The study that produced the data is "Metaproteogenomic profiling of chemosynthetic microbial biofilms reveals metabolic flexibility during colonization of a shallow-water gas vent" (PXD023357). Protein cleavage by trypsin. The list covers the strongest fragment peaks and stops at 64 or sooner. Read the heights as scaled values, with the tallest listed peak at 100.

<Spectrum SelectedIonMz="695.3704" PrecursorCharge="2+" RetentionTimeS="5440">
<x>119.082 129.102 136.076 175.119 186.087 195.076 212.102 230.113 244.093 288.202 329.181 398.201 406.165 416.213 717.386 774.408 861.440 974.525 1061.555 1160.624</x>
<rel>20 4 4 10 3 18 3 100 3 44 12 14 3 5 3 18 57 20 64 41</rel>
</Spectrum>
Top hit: TQVSISGNSLDIR [0.99]
PTMs: none
Mass error: +0.2 ppm
Matched intensity: 88%
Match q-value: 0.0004
Measured neutral mass: 1388.726 Da
Marked peaks: 175.119 is y1, 288.202 is y2, 717.386 is y6, 774.408 is y7, 861.440 is y8, 974.525 is y9, 1061.555 is y10, 1160.624 is y11, 230.113 is b2, 329.181 is b3, 416.213 is b4, 212.102 is b2-H2O, 398.201 is b4-H2O